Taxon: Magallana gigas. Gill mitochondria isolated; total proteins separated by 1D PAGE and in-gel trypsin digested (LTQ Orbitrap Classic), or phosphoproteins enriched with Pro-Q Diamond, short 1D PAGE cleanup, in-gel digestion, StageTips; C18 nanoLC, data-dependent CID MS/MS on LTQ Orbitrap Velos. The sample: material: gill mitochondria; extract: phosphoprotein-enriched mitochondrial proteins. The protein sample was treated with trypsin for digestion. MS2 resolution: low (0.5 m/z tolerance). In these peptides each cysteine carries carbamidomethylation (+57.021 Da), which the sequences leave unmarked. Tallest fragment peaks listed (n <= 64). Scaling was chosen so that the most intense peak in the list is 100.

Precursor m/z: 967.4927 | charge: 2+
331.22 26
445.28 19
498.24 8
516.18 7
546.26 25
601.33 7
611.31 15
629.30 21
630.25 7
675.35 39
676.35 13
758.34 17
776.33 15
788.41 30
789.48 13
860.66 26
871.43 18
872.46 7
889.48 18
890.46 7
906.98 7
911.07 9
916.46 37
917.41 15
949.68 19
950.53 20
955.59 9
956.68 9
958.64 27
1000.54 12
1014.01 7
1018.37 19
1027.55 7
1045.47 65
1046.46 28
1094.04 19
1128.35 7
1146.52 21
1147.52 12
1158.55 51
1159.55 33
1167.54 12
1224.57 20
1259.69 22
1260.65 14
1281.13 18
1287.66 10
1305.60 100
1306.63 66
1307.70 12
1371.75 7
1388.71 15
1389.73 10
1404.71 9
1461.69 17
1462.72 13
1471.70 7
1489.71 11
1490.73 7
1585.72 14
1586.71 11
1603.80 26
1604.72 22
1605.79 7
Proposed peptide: ITEEGVFLEQLETNPSK (0.99)
Modifications: none | Elemental formula: C85H136N20O31 | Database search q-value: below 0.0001 | Precursor neutral mass: 1932.971 Da | Order not fixed by the main ion series: P15-K17
Fragment assignments:
y3	331.22
y4	445.28
y5	546.26
a6	601.33
b6-H2O	611.31
b6	629.30
b6 isotope	630.25
y6	675.35
y6 isotope	676.35
b7-H2O	758.34
b7	776.33
y7	788.41
y7 isotope	789.48
y15^2	860.66
b8-H2O	871.43
b8	889.48
b8 isotope	890.46
y16^2	911.07
y8	916.46
y8 isotope	917.41
precursor-H2O^2	958.64
b9-H2O	1000.54
b9	1018.37
y9-H2O	1027.55
y9	1045.47
y9 isotope	1046.46
b10	1146.52
b10 isotope	1147.52
y10	1158.55
y10 isotope	1159.55
b11	1259.69
b11 isotope	1260.65
y11-H2O	1287.66
y11	1305.60
y11 isotope	1306.63
b12-NH3	1371.75
b12	1388.71
b12 isotope	1389.73
y12	1404.71
y13	1461.69
y13 isotope	1462.72
b13-H2O	1471.70
b13	1489.71
b13 isotope	1490.73
b14-H2O	1585.72
b14	1603.80
b14 isotope	1604.72